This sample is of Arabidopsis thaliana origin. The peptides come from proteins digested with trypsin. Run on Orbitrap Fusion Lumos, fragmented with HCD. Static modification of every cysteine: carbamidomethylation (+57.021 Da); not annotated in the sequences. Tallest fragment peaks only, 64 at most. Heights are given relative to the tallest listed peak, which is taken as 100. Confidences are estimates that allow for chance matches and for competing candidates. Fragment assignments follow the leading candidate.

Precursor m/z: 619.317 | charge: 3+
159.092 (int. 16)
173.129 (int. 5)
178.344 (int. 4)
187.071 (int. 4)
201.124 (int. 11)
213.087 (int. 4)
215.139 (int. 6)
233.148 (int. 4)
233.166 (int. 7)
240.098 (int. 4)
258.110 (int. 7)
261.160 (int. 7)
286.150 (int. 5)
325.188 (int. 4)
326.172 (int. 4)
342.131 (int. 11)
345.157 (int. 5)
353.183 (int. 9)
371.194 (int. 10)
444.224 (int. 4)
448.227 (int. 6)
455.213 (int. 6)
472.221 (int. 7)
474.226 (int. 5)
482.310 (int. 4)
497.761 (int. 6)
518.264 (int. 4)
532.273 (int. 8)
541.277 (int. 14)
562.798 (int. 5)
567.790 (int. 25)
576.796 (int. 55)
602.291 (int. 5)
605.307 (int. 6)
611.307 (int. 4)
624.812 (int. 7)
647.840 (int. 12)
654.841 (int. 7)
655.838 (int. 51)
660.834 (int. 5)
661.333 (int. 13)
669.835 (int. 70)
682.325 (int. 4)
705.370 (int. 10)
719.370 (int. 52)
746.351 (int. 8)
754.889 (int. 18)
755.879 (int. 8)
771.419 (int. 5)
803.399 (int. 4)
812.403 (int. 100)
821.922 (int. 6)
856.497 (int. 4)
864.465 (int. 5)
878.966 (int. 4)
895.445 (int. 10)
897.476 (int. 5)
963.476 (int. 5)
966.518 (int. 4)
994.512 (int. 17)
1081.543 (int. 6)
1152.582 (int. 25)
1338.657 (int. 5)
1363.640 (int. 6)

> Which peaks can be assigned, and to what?
233.15: y2 | 261.16: b2 | 661.33: b5 | 895.45: b7 | 448.23: b7(2+) | 994.51: b8 | 497.76: b8(2+) | 1081.54: b9 | 541.28: b9(2+) | 1152.58: b10 | 576.80: b10(2+) | 1338.66: b11 | 669.84: b11(2+) | 719.37: b12(2+) | 754.89: b13(2+) | 812.40: b14(2+) | 215.14: y2-18 | 532.27: b9-18(2+) | 567.79: b10-18(2+) | 660.83: b11-18(2+) | 803.40: b14-18(2+) | 233.17: a2 | 966.52: a8 | 187.07: internal-AD | 286.15: internal-ER | 345.16: internal-SAW | 444.22: internal-VSAW | 472.22: internal-WVAD | 159.09: imm W

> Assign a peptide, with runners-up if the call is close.
LFDERPHVSAWVADIT [confident, 99%]

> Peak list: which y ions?
y2.